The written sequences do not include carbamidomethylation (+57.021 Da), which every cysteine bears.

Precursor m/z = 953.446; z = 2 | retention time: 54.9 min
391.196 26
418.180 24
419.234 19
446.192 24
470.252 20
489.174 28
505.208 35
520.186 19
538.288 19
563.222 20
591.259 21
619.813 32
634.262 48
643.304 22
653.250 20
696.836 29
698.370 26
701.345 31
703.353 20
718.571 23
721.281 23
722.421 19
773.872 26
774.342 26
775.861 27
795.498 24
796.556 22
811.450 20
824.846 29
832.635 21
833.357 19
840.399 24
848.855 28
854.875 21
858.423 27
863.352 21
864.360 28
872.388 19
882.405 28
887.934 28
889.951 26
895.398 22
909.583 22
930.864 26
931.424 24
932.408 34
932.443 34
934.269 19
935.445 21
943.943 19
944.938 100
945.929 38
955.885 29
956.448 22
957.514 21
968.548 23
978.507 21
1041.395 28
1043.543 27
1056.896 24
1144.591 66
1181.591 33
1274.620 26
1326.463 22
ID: MK(+43.01)DSGAETSSFYSALLR (30%); else (+43.01)-MKDSGAETSSFYSALLR (5%)
The site of the modification is ambiguous.
Labelled peaks for the leading candidate: 944.94 is precursor-NH3++; 1144.59 is y10; 505.21 is b4; 701.35 is y13++; 887.93 is y16++; 1043.54 is y9; 418.18 is b3; 863.35 is b8; 470.25 is y8-NH3++; 722.42 is y6

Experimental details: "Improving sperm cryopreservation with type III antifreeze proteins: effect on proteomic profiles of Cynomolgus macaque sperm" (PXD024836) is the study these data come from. Conditions of this sample: organism: Macaca fascicularis; material: sperm. Protease for the digest: trypsin. Instrument = timsTOF Pro.